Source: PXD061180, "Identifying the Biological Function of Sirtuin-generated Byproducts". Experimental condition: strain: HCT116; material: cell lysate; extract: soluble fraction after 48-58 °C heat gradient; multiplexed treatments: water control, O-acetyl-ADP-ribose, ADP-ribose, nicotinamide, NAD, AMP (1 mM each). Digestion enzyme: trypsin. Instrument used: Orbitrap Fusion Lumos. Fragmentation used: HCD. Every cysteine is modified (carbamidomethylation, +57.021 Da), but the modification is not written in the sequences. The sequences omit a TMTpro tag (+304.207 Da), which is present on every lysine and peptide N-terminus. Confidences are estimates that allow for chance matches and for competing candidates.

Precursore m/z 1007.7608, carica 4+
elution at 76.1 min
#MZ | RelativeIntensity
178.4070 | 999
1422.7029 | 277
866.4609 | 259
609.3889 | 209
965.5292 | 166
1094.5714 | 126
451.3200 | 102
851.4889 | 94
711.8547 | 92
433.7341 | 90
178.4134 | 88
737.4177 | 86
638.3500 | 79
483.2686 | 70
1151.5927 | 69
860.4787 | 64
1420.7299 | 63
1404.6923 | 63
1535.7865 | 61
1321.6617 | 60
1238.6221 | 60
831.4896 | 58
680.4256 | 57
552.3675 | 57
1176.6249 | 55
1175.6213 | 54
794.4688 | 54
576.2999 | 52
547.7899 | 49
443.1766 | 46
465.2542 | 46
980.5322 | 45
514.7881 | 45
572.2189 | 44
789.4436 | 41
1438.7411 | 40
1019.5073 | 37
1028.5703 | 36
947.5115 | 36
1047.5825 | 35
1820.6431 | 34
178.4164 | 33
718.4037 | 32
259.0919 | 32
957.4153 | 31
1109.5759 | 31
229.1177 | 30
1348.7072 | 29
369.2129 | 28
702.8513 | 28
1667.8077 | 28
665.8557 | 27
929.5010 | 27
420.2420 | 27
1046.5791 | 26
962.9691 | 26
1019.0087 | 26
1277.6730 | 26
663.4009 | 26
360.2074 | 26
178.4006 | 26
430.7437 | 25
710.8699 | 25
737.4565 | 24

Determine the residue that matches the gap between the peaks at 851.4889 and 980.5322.
Difference 129.0433, in line with glutamate (E) (residue mass 129.0426).

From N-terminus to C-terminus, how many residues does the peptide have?
Residue count: 33.

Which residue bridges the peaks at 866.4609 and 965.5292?
The separation is 99.0683, consistent with valine (V) at residue mass 99.0684.

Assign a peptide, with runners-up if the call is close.
#1 TMTVEVEGSTVNDQQLEEVVLPSEEEGGGAGTK (99%)

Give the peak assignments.
451.3200  y1
552.3675  y2
609.3889  y3
680.4256  y4
794.4688  y6
851.4889  y7
980.5322  y8
1109.5759  y9
1422.7029  y12
711.8547  y12 2+
1535.7865  y13
638.3500  b3
737.4177  b4
866.4609  b5
965.5292  b6
1094.5714  b7
1151.5927  b8
1238.6221  b9
1438.7411  b11
1667.8077  b13
663.4009  y4-NH3
1404.6923  y12-H2O
702.8513  y12-H2O 2+
947.5115  b6-H2O
1321.6617  b10-H2O
1420.7299  b11-H2O
229.1177  internal-VE
259.0919  internal-EE
443.1766  internal-PSEE
572.2189  internal-PSEEE

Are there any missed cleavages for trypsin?
None were missed.

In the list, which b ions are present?
b3, b4, b5, b6, b7, b8, b9, b11 and b13.

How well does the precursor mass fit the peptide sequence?
The theoretical m/z is 1007.7592, which gives an error of +1.6 ppm.

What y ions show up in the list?
y1, y2, y3, y4, y6, y7, y8, y9, y12 and y13.